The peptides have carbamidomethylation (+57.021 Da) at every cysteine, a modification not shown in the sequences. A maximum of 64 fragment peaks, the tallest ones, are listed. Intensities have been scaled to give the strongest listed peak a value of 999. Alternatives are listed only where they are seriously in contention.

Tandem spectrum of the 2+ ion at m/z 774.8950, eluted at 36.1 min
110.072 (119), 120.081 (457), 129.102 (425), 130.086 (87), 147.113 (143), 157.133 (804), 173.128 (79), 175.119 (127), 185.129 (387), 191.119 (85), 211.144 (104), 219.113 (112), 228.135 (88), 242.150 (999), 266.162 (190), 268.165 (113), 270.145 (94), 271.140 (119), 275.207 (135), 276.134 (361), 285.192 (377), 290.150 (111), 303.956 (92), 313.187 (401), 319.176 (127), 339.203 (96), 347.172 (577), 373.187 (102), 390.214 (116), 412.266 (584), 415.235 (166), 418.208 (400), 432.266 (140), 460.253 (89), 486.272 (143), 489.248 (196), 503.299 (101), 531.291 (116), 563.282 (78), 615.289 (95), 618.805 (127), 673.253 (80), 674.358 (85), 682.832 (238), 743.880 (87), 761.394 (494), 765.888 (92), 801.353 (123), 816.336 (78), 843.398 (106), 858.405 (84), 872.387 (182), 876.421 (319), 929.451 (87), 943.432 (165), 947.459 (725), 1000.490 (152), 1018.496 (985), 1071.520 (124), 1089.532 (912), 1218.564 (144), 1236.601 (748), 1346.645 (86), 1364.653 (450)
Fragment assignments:
m/z 242.150: b3
m/z 1018.496: y9
m/z 1089.532: y10
m/z 157.133: a2
m/z 1236.601: y11
m/z 947.459: y8
m/z 412.266: y3
m/z 347.172: GAFA internal
m/z 761.394: y6
m/z 120.081: imm. F
m/z 1364.653: y13
m/z 129.102: y1-H2O
m/z 313.187: b4
m/z 185.129: b2
m/z 285.192: a4
m/z 276.134: GAF internal
m/z 876.421: y7
m/z 682.832: y13++
m/z 266.162: HK internal
m/z 1000.490: y9-H2O
m/z 147.113: y1
m/z 275.207: y2
m/z 618.805: y11++
m/z 1071.520: y10-H2O
m/z 110.072: imm. H
m/z 531.291: b6
m/z 219.113: AF internal
m/z 290.150: AFA internal
m/z 503.299: a6
m/z 765.888: precursor-H2O++
m/z 460.253: b5
m/z 929.451: y8-H2O
m/z 130.086: y1-NH3
m/z 1346.645: y13-H2O
m/z 674.358: y5
m/z 191.119: AF-CO internal
m/z 858.405: y7-H2O
Best hit: AIGAFAAADSFDHKK, probability 99%
Formula: C70H105N19O21; Monoisotopic mass: 1547.7732 Da; Matched intensity: 78%; Cleavages seen: 12 of 14; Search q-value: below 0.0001

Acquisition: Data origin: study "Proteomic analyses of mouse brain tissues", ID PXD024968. Sampled organism(s): Mus musculus. Digestion enzyme: trypsin. Instrument used: Q Exactive HF. Fragmentation used: HCD.